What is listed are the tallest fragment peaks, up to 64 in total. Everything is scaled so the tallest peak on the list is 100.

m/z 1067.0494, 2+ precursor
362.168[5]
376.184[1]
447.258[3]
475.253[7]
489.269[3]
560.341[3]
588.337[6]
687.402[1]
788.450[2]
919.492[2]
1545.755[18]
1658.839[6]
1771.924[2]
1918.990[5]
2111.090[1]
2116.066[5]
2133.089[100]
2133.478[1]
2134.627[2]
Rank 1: VDFILPMNFHMTGELLQK
Assignment confidence: probable, 90%
Molecular formula: C98H153N23O26S2
Monoisotopic mass: 2132.0799 Da
Error: +2.1 ppm
Explained intensity: 95%
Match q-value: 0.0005
Protein match: Serine protease inhibitor Kazal-type 8 (Spink8, Q09TK9)
Stretches of unproven order: V1-D2, P6-H10, G13-K18
Assignments: 2133.089: precursor | 1545.755: y13 | 475.253: b4 | 1658.839: y14 | 588.337: b5 | 1918.990: y16 | 362.168: b3 | 447.258: a4 | 489.269: DFIL internal | 560.341: a5 | 1771.924: y15 | 788.450: y7 | 919.492: y8 | 687.402: y6 | 376.184: DFI internal

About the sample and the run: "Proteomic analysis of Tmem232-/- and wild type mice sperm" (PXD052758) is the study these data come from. The sample comes from Mus musculus. Sample details: material: sperm from caudal epididymis; time: 8 weeks old; multiplexed genotypes: Tmem232 knockout and wild type. Digestion of the proteins employed trypsin. The instrument was timsTOF Pro. Fragments with a clear isotope pattern were recalculated as singly charged ions.